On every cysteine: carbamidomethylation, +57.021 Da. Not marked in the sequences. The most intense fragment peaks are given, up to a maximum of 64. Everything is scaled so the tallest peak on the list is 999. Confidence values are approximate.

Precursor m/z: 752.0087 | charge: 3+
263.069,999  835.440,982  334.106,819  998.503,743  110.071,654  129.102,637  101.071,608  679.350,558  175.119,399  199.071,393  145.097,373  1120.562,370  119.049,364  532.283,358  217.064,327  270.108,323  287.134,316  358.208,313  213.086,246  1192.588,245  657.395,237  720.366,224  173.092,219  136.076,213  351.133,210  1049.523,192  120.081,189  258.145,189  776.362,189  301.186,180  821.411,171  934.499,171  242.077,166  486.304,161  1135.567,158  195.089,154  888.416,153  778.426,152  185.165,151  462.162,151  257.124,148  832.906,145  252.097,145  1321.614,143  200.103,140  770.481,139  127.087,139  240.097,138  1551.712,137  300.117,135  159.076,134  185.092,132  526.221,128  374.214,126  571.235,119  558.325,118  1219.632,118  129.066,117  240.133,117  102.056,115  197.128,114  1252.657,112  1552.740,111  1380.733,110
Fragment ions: {"y1": 175.119, "y4": 374.214, "y6": 532.283, "y7": 679.350, "y8": 778.426, "y9": 835.440, "y10": 998.503, "y11": 1135.567, "y12": 1192.588, "y13": 1321.614, "y15": 1551.712, "y15++": 776.362, "y16++": 832.906, "b2": 263.069, "b3": 334.106, "b4": 462.162, "y17-NH3++": 888.416, "b2-CH4SO": 199.071, "b3-CH4SO": 270.108, "b5-CH4SO": 526.221, "int(AG)": 129.066, "int(TA-CO)": 145.097, "int(GT)": 159.076, "int(TA)": 173.092, "int(GH)": 195.089, "int(AQ)": 200.103, "int(QQ)": 257.124, "int(GTAG)": 287.134, "immonium Q": 101.071, "immonium E": 102.056, "immonium H": 110.071, "immonium F": 120.081, "immonium Y": 136.076}
ID: M[Oxidation]DAQQLTEEGHYGVFGTAGAR
Conf.: 99%
Modifications: oxidation on M1; Elemental formula: C95H144N28O34S; Intensity explained: 64%; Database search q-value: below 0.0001; Taxon: Bordetella bronchiseptica; Precursor neutral mass: 2253.004 Da; Residues whose order the peaks leave open: M1-D2, T7-E8, G16-T17, A18-A20

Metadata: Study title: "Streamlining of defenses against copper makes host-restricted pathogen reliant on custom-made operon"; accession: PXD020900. The sample comes from Bordetella bronchiseptica. Sample details: material: cells; medium: Stainer-Scholte medium. Protein digestion was performed with trypsin. Acquisition was done on Q Exactive.